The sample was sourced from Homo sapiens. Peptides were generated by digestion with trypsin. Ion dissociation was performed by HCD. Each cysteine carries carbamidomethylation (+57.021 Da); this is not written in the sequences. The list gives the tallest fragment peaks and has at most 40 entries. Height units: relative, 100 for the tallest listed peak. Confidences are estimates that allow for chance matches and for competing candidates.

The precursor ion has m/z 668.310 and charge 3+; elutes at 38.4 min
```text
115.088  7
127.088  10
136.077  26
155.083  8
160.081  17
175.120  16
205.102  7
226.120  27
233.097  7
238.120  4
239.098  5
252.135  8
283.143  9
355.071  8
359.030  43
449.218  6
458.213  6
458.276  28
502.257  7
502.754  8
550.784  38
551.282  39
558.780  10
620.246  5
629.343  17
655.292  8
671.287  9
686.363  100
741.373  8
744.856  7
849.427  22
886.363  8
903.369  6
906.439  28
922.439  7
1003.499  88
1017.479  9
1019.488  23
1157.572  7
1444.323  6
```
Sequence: MTPQGPSM[+15.9949]GPPGYGGNPSVR (0.90)
Modifications: oxidation on M8; Elemental formula: C84H131N25O28S2; Calculated mass: 2001.9037 Da; Cleavages seen: 12 of 19; From protein: SWI/SNF-related matrix-associated actin-dependent regulator of chromatin subfamily D member 1 (SMARCD1, Q96GM5); Position in protein: 69-88; Species: Homo sapiens; Observed mass: 2001.908 Da
Peak assignments: {"int GP-CO": 127.088, "immonium Y": 136.077, "int GP": 155.083, "y1": 175.120, "a2": 205.102, "int PQ": 226.120, "b2": 233.097, "int GPP": 252.135, "int PQG": 283.143, "b4": 458.213, "y4": 458.276, "y10(2+)": 502.257, "y10(2+) iso1": 502.754, "y11(2+)": 550.784, "y11(2+) iso1": 551.282, "y6": 629.343, "y7": 686.363, "y15(2+)": 744.856, "y8": 849.427, "b9-NH3": 886.363, "b9": 903.369, "y9": 906.439, "y10": 1003.499, "y12": 1157.572}